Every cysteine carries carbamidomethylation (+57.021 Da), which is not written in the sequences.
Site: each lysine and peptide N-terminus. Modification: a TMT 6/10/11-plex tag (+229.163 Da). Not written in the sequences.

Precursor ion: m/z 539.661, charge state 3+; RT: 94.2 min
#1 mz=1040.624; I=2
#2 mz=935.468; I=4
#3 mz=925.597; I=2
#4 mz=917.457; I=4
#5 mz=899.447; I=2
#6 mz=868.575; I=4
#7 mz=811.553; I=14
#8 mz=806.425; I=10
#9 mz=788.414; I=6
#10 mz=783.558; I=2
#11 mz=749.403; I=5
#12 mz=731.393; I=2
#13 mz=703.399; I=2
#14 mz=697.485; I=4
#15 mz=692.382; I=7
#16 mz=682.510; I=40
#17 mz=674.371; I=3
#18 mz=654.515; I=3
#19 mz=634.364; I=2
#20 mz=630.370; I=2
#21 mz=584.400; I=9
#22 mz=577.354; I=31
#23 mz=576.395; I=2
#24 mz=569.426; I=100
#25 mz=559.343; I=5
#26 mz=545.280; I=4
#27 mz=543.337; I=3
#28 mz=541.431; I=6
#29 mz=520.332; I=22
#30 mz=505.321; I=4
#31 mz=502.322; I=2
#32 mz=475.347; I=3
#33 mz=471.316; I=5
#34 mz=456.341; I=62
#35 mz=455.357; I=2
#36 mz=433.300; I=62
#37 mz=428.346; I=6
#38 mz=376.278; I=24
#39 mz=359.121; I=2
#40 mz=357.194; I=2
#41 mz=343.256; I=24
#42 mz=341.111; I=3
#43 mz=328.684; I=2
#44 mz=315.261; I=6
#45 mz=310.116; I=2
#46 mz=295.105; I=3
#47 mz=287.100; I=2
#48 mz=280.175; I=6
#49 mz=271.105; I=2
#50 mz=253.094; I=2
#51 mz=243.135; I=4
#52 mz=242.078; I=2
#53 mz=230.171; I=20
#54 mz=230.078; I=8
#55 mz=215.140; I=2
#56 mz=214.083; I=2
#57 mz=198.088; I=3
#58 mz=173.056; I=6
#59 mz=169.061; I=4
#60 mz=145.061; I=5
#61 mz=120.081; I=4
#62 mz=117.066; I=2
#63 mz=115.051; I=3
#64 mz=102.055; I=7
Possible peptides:
* LIIIEGGDGSGK - 99%
Modifications: only the fixed ones | Formula: C66[13C]8H127N15[15N]2O22 | Monoisotopic mass: 1615.9551 Da | Intensity explained: 88% | Backbone bonds with an ion: 11 of 11 | Protein match: Thymidylate kinase (tmk, B8FZX7) | Residues: 4-15
Identified fragments: 569.426 -> b3, 456.341 -> b2, 433.300 -> y2, 682.510 -> b4, 577.354 -> y4, 343.256 -> b1, 376.278 -> y1, 520.332 -> y3, 230.171 -> cleaved tag, 811.553 -> b5, 806.425 -> y7, 230.078 -> internal GGD, 102.055 -> imm. E, 692.382 -> y5, 541.431 -> a3, 280.175 -> y4-H2O(2+), 788.414 -> y7-H2O, 315.261 -> a1, 173.056 -> internal GD, 428.346 -> a2, 145.061 -> internal GS, 749.403 -> y6, 559.343 -> y4-H2O, 917.457 -> y8-H2O, 868.575 -> b6, 243.135 -> internal IE, 935.468 -> y8, 654.515 -> a4, 674.371 -> y5-H2O, 115.051 -> internal GG, 1040.624 -> b8, 925.597 -> b7, 731.393 -> y6-H2O, 783.558 -> a5, 502.322 -> y3-H2O, 215.140 -> internal IE-CO, 117.066 -> internal GS-CO, 287.100 -> internal GGDG, 359.121 -> internal EGGD

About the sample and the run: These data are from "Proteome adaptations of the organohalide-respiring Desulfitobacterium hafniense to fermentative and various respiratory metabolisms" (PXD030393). The origin of the sample is Desulfitobacterium hafniense DCB-2. Sample conditions: strain: DCB-2; material: cells; extract: OFF-Gel peptide fraction; fraction: 01. Digestion: trypsin. The fragmentation method was HCD, and the measurements were made on Orbitrap Fusion Lumos.